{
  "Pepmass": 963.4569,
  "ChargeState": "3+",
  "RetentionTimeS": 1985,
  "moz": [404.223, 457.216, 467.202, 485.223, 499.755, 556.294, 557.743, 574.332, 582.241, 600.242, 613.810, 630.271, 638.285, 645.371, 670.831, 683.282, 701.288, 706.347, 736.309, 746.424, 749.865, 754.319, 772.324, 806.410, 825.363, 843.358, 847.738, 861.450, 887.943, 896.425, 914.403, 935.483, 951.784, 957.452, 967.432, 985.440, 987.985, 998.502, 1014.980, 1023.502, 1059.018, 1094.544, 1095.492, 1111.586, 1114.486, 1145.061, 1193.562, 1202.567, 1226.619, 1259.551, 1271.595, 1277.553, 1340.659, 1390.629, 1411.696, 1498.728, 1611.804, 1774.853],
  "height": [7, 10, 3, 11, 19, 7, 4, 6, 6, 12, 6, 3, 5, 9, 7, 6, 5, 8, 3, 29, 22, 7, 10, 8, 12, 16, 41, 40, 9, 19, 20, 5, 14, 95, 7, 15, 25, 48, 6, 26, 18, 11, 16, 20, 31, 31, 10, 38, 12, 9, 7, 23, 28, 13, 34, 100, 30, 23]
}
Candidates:
* EAFHDTAAAAEYISANDLHDTAAVASAR (prob. 0.99)
Mass error: +4.0 ppm
Measured neutral mass: 2887.349 Da
Order not fixed by the main ion series: E1-F3, A23-V24, A25-R28
Labelled peaks: 404.22 (y4+), 467.20 (b4-H2O+), 485.22 (b4+), 499.76 (y10++), 556.29 (y11++), 557.74 (b11++), 574.33 (y6+), 582.24 (b5-H2O+), 600.24 (b5+), 613.81 (y12++), 630.27 (b12-H2O++), 645.37 (y7+), 670.83 (y13++), 683.28 (b6-H2O+), 701.29 (b6+), 706.35 (y14++), 746.42 (y8+), 749.87 (y15++), 754.32 (b7-H2O+), 772.32 (b7+), 806.41 (y16++), 825.36 (b8-H2O+), 843.36 (b8+), 847.74 (y25+++), 861.45 (y9+), 887.94 (y17++), 914.40 (b9+), 957.45 (p-H2O+++), 967.43 (b10-H2O+), 985.44 (b10+), 987.99 (y19++), 998.50 (y10+), 1014.98 (y20-NH3++), 1023.50 (y20++), 1059.02 (y21++), 1094.54 (y22++), 1111.59 (y11+), 1114.49 (b11+), 1145.06 (y23++), 1193.56 (y24-H2O++), 1202.57 (y24++), 1226.62 (y12+), 1259.55 (b12-H2O+), 1277.55 (b12+), 1340.66 (y13+), 1390.63 (b13+), 1411.70 (y14+), 1498.73 (y15+), 1611.80 (y16+), 1774.85 (y17+)

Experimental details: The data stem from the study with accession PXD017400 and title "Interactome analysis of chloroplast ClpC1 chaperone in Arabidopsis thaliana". Derived from Arabidopsis thaliana. In vivo substrate trapping of the chloroplast chaperone CLPC1 in Arabidopsis thaliana. Rosette leaf extracts from plants expressing STREPII-tagged CLPC1 wild type or a Walker B trap mutant were affinity purified and analysed by gel-slice LC-MS/MS to find enriched interactors. Sample conditions: material: rosette leaf, StrepTactin affinity eluate. enzyme=trypsin. MS instrument: Q Exactive.